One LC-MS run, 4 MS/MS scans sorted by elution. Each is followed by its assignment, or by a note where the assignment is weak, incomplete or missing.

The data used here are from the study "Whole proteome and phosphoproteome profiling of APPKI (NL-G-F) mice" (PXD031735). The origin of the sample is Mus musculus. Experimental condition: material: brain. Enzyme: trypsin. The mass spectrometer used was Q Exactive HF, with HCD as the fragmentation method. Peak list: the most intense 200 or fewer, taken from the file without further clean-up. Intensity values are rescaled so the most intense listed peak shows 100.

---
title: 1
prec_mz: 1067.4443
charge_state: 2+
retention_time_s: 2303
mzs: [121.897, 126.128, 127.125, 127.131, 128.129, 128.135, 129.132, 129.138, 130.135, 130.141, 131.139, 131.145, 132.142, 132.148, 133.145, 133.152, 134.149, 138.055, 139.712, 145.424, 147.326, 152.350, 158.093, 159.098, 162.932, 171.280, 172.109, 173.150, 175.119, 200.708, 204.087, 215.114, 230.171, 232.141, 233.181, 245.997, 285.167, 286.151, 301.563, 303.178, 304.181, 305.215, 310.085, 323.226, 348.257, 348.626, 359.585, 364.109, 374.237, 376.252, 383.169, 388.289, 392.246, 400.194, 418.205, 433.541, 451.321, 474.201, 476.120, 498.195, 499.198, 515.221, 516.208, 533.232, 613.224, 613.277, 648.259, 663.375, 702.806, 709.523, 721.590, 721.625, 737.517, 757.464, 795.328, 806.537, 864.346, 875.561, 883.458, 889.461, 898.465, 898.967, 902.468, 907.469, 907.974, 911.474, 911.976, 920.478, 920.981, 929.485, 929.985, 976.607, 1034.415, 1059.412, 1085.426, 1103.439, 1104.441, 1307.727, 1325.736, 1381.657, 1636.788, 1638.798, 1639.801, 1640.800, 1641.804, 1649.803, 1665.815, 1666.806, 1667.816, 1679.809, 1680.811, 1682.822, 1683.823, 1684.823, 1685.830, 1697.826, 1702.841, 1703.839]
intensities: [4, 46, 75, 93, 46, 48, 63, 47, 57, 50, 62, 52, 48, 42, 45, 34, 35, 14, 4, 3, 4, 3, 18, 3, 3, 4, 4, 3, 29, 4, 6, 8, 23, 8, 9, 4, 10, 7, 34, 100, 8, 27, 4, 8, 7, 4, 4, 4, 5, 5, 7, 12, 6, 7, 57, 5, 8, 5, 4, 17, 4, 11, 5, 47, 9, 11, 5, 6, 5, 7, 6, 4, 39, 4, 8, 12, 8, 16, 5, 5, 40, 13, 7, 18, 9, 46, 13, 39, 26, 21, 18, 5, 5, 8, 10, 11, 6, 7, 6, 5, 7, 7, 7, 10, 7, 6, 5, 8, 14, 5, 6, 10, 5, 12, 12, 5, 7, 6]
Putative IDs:
1. (+304.21)-K(+304.21)S(+79.97)ST(+79.97)S(+79.97)FDDDAGR (50%)
2. (+304.21)-K(+304.21)S(+79.97)S(+79.97)TS(+79.97)FDDDAGR (30%)
3. (+304.21)-K(+304.21)SS(+79.97)T(+79.97)S(+79.97)FDDDAGR (15%)
Taxon: Mus musculus | Measured neutral mass: 2132.874 Da
Ion assignments (best match): 303.178 is y3 | 127.131 is reporter | 127.125 is reporter | 129.132 is reporter | 131.139 is reporter | 418.205 is y4 | 130.135 is reporter | 131.145 is reporter | 130.141 is reporter | 128.135 is reporter | 132.142 is reporter | 129.138 is reporter | 533.232 is y5 | 126.128 is reporter | 128.129 is reporter | 133.145 is reporter | 132.148 is reporter | 737.517 is b1 | 134.149 is reporter | 133.152 is reporter | 175.119 is y1 | 305.215 is tag ion | 158.093 is y1-NH3 | 806.537 is b2-H3PO4 | 515.221 is y5-H2O | 285.167 is y3-H2O | 215.114 is y2-NH3 | 795.328 is y7 | 304.181 is y3+i | 864.346 is y8-H3PO4 | 232.141 is y2 | 709.523 is a1 | 286.151 is y3-NH3 | 400.194 is y4-H2O | 648.259 is y6 | 516.208 is y5-NH3 | 159.098 is y1-NH3+i

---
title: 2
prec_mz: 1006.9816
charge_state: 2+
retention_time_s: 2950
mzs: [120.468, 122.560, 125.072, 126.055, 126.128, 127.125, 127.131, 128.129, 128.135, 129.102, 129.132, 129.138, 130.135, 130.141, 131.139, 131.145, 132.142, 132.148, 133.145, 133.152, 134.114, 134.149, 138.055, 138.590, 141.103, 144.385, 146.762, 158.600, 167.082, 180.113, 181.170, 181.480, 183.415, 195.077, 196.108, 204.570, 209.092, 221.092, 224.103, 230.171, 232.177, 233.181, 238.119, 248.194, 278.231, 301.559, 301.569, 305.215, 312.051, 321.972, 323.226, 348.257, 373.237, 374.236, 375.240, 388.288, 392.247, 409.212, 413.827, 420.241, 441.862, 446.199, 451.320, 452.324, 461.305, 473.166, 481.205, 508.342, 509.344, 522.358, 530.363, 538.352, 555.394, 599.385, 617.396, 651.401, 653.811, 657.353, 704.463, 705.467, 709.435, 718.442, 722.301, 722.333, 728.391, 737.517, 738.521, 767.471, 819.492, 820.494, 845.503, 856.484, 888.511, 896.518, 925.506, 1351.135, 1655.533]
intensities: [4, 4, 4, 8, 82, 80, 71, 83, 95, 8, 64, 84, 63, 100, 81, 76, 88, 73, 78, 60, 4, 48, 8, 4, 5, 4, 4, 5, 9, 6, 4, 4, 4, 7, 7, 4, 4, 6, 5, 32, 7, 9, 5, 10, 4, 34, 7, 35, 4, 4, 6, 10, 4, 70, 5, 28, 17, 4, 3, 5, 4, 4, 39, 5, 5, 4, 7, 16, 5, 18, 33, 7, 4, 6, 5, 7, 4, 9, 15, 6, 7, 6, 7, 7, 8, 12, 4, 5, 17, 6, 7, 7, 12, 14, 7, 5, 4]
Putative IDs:
1. (+304.21)-DS(+79.97)DEERPSFGGK(+304.21) via the M+1 peak (35%)
Measured neutral mass: 2011.949 Da (M+1 peak)
Ion assignments: 130.141 is reporter | 128.135 is reporter | 132.142 is reporter | 129.138 is reporter | 128.129 is reporter | 126.128 is reporter | 131.139 is reporter | 127.125 is reporter | 133.145 is reporter | 131.145 is reporter | 132.148 is reporter | 127.131 is reporter | 129.132 is reporter | 130.135 is reporter | 133.152 is reporter | 134.149 is reporter | 451.320 is y1 | 305.215 is tag ion | 392.247 is a1 | 508.342 is y2 | 896.518 is y6 | 452.324 is y1+i | 509.344 is y2+i | 420.241 is b1

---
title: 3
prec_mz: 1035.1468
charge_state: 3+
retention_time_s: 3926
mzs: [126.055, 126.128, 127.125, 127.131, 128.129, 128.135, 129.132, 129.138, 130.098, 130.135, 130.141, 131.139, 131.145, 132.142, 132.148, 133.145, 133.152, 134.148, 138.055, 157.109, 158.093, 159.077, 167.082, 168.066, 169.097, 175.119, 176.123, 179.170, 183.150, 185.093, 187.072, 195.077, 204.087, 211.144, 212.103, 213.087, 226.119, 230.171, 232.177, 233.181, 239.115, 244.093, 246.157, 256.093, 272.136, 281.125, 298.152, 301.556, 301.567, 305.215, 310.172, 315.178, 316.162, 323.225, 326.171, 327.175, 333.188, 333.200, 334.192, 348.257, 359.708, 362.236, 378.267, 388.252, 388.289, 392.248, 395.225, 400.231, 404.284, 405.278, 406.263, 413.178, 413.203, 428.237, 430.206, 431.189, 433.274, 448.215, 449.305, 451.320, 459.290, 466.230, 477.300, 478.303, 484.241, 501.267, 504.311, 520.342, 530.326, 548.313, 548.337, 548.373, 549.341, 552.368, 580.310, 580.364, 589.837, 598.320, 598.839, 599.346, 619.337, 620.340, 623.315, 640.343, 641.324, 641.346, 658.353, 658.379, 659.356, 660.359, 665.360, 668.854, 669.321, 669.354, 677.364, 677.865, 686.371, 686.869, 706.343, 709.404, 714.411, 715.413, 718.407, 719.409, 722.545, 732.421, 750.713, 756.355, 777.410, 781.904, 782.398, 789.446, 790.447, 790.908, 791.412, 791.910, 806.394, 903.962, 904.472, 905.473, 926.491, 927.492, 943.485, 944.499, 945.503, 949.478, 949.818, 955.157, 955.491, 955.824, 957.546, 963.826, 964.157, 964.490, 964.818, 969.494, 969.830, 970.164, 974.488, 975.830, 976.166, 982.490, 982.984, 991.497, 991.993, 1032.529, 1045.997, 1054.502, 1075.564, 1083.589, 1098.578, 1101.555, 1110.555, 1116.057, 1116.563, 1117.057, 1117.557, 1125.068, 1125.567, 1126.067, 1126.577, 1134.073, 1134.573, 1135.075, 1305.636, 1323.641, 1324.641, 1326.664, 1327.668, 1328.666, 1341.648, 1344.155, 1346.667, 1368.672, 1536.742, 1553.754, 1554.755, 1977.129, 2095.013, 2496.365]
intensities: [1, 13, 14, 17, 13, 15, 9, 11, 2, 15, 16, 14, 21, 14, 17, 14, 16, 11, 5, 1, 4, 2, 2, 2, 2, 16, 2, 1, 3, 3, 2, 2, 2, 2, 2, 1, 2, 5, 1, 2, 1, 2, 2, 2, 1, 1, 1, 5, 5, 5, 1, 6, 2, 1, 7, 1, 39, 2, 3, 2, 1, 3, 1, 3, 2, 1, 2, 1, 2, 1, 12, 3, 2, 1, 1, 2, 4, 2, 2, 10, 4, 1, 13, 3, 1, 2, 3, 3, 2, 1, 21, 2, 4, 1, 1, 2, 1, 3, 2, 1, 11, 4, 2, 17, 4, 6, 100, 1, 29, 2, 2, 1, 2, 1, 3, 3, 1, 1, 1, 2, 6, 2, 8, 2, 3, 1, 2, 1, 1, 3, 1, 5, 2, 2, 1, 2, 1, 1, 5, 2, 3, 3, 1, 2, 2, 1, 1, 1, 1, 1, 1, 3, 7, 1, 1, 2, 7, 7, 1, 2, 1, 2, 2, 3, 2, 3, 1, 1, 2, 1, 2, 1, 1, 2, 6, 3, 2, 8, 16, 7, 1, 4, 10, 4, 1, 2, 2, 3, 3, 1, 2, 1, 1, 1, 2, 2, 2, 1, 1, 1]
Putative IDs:
1. (+304.21)-TAAPS(+79.97)PDRRDSAS(+79.97)PGAASGLDPLDSAR via the M+1 peak (70%)
2. (+304.21)-TAAPS(+79.97)PDRRDS(+79.97)ASPGAASGLDPLDSAR via the M+1 peak (15%)
Taxon: Mus musculus | Measured neutral mass: 3102.419 Da (M+1 peak)
Ion assignments (best match): 658.353 is y6 | 333.188 is y3 | 659.356 is y6+i | 548.337 is b3 | 131.145 is reporter | 640.343 is y6-H2O | 132.148 is reporter | 127.131 is reporter | 130.141 is reporter | 133.152 is reporter | 175.119 is y1 | 130.135 is reporter | 128.135 is reporter | 127.125 is reporter | 132.142 is reporter | 133.145 is reporter | 131.139 is reporter | 126.128 is reporter | 477.300 is b2 | 128.129 is reporter | 406.263 is b1 | 129.138 is reporter | 134.148 is reporter | 129.132 is reporter | 326.171 is int. LDP | 714.411 is b5-H3PO4 | 641.346 is y6-H2O+i | 315.178 is y3-H2O | 305.215 is tag ion | 158.093 is y1-NH3 | 549.341 is b3+i | 641.324 is y6-NH3 | 459.290 is b2-H2O | 334.192 is y3+i | 926.491 is b7-H3PO4 | 520.342 is a3 | 185.093 is int. PD-CO | 1327.668 is y14+i | 183.150 is int. PL-CO | 677.364 is b10-H3PO4^2 | 478.303 is b2+i | 927.492 is b7-H3PO4+i | 1326.664 is y14 | 677.865 is b10-H3PO4^2+i | 1553.754 is y17-H3PO4 | 715.413 is b5-H3PO4+i | 316.162 is y3-NH3 | 530.326 is b3-H2O | 169.097 is int. AP | 1554.755 is y17-H3PO4+i | 431.189 is y4-NH3 | 413.203 is int. PLDS | 246.157 is y2 | 159.077 is int. SA | 176.123 is y1+i | 660.359 is y6+2i | 226.119 is int. PGA | 448.215 is y4 | 449.305 is a2 | 211.144 is int. PL | 157.109 is y1-H2O | 484.241 is int. PLDSA | 272.136 is int. DR | 943.485 is y9 | 428.237 is int. DRR | 378.267 is a1 | 213.087 is int. PD | 1101.555 is y11 | 1328.666 is y14+2i | 327.175 is int. LDP+i | 430.206 is y4-H2O | 756.355 is y7-NH3

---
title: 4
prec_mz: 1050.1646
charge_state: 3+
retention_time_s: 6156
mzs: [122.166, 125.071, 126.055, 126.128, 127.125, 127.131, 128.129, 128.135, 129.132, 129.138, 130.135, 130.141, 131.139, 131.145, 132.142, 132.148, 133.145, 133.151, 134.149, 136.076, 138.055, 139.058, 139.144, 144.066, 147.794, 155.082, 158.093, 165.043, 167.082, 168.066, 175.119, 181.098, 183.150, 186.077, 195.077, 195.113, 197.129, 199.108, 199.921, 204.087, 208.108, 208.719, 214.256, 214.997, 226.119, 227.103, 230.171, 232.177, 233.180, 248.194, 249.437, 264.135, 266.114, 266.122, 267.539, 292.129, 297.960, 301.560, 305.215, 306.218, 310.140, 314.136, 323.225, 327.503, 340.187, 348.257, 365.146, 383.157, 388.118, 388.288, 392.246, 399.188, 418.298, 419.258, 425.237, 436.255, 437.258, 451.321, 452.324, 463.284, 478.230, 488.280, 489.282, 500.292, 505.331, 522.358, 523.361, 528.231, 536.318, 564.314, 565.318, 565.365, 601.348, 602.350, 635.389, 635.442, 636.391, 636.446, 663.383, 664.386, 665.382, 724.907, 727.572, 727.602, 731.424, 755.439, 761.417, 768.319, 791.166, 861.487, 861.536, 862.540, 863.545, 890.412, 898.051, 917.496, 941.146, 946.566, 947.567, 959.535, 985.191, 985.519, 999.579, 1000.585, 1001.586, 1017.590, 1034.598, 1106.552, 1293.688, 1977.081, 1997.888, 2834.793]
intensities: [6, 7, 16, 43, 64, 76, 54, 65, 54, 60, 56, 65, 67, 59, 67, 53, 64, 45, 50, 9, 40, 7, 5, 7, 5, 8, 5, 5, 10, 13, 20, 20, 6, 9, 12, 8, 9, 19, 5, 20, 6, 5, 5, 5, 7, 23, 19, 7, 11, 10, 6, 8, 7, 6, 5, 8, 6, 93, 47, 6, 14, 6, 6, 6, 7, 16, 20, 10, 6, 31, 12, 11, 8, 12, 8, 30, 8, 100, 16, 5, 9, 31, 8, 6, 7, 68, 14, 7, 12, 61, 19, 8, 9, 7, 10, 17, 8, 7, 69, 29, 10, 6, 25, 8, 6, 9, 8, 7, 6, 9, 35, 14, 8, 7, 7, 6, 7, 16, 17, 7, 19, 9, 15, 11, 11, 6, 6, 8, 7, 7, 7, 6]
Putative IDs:
1. (+304.21)-MQVPTAEEM(+15.99)SSLT(+79.97)PESS(+79.97)PELAK(+304.21) via the M+2 peak (40%)
2. (+304.21)-MQVPTAEEM(+15.99)SSLT(+79.97)PES(+79.97)SPELAK(+304.21) via the M+2 peak (15%)
3. (+304.21)-MQVPTAEEM(+15.99)S(+79.97)SLTPESS(+79.97)PELAK(+304.21) via the M+2 peak (10%)
4. (+304.21)-MQVPTAEEM(+15.99)SS(+79.97)LTPESS(+79.97)PELAK(+304.21) via the M+2 peak (5%)
Measured neutral mass: 3147.472 Da (M+2 peak)
Ion assignments (best match): 451.321 is y1 | 127.131 is reporter | 663.383 is b3 | 522.358 is y2 | 131.139 is reporter | 132.142 is reporter | 130.141 is reporter | 128.135 is reporter | 127.125 is reporter | 133.145 is reporter | 564.314 is b2 | 129.138 is reporter | 131.145 is reporter | 130.135 is reporter | 128.129 is reporter | 129.132 is reporter | 132.148 is reporter | 134.149 is reporter | 305.215 is tag ion | 133.151 is reporter | 126.128 is reporter | 861.536 is y5 | 436.255 is b1 | 664.386 is b3+i | 565.318 is b2+i | 635.442 is y3 | 452.324 is y1+i | 523.361 is y2+i | 862.540 is y5+i | 536.318 is a2 | 399.188 is int. PTAE | 635.389 is a3 | 861.487 is b5 | 636.391 is a3+i | 863.545 is y5+2i | 437.258 is b1+i | 636.446 is y3+i | 505.331 is y2-NH3 | 528.231 is int. PTAEE | 340.187 is int. PEL | 314.136 is int. PES | 306.218 is tag ion+i | 1017.590 is y7-H3PO4